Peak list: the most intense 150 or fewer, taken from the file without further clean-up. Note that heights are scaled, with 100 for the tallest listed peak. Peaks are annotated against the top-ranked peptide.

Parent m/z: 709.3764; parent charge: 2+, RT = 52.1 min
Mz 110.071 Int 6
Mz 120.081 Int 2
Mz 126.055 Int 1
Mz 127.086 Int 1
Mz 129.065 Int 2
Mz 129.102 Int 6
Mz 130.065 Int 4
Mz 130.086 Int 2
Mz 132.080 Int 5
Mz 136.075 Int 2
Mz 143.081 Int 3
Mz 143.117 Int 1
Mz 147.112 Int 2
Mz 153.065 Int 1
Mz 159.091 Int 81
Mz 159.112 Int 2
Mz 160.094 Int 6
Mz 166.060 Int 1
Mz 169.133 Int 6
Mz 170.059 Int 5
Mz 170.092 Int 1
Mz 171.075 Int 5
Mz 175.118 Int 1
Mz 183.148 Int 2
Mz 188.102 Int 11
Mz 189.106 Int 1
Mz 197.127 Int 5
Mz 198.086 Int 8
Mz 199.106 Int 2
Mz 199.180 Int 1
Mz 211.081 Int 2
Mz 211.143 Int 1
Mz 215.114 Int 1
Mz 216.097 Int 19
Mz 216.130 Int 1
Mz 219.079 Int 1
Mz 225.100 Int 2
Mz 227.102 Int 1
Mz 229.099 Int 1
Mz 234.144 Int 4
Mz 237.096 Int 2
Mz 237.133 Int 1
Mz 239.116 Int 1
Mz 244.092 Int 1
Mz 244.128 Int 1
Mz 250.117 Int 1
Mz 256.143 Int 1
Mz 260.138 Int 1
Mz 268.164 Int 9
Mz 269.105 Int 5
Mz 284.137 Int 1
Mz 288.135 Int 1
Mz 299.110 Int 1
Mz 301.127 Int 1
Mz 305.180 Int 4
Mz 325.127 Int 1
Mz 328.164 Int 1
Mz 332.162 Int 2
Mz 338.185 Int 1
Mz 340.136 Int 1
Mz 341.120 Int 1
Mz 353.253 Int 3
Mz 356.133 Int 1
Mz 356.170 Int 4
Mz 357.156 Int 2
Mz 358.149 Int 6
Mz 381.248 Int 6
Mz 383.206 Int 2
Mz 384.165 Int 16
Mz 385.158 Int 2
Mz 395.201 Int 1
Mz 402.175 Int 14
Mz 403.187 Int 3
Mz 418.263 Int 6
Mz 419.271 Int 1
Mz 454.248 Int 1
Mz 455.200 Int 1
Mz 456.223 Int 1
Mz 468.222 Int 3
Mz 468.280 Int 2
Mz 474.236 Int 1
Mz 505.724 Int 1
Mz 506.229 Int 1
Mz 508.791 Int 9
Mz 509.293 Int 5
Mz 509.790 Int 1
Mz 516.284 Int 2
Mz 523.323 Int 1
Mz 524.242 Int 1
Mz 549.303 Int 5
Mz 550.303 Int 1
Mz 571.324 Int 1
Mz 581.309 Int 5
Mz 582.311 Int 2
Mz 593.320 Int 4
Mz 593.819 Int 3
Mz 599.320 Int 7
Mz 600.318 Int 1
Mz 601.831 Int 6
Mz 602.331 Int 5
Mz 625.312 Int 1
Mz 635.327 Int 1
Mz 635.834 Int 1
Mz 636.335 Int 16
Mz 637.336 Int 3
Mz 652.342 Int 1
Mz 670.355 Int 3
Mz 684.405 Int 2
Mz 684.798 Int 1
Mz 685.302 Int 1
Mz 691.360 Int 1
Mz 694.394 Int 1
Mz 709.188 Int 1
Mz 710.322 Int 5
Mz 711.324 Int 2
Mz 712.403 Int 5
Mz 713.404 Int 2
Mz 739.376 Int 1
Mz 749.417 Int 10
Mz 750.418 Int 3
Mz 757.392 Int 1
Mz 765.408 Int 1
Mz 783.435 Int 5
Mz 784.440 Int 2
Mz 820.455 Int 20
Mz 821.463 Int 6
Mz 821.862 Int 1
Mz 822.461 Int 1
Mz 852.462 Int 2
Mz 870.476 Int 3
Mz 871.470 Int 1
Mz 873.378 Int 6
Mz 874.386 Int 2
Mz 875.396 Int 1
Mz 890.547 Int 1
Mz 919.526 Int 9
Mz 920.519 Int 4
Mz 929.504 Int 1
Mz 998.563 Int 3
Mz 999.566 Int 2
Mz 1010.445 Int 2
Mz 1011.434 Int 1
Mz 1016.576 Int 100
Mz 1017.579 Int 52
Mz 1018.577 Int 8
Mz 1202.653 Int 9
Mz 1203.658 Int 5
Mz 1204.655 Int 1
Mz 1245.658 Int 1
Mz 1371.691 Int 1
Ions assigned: 147.112 is y(1), 234.144 is y(2), 305.180 is y(3), 418.263 is y(4), 549.303 is y(5), 636.335 is y(6), 749.417 is y(7), 820.455 is y(8), 919.526 is y(9), 1016.576 is y(10), 508.791 is y(10)++, 1202.653 is y(11), 601.831 is y(11)++, 216.097 is b(2), 402.175 is b(3), 129.102 is y(1)-H2O, 130.086 is y(1)-NH3, 998.563 is y(10)-H2O, 593.320 is y(11)-NH3++, 198.086 is b(2)-H2O, 384.165 is b(3)-H2O, 188.102 is a(2), 169.133 is internal-PV-CO, 197.127 is internal-PV, 219.079 is internal-SM, 256.143 is internal-WP-CO, 260.138 is internal-TW-CO, 268.164 is internal-PVA, 284.137 is internal-WP, 288.135 is internal-TW, 332.162 is internal-ISM, 381.248 is internal-PVAI, 383.206 is internal-WPV, 468.280 is internal-PVAIS, 599.320 is internal-PVAISM, 159.091 is imm(W), 160.094 is imm(W) M+1, 189.106 is a(2) M+1, 509.293 is y(10)++ M+1, 509.790 is y(10)++ M+2, 550.303 is y(5) M+1, 593.819 is y(11)-NH3++ M+1, 600.318 is internal-PVAISM M+1, 602.331 is y(11)++ M+1, 637.336 is y(6) M+1, 750.418 is y(7) M+1, 821.463 is y(8) M+1, 822.461 is y(8) M+2, 999.566 is y(10)-H2O M+1, 1017.579 is y(10) M+1, 1018.577 is y(10) M+2, 1203.658 is y(11) M+1, 1204.655 is y(11) M+2
ID: NTWPVAISMLASK (almost certain, 99%)
Modifications: none
Elemental formula: C64H104N16O18S
Backbone bonds with an ion: 11 of 12
Source protein: Sorbitol dehydrogenase (SORD, Q00796)
Position in protein: 302-314
Precursor neutral mass: 1416.738 Da

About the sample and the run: In terms of species, the sample is from Homo sapiens. Fragmentation mode: HCD.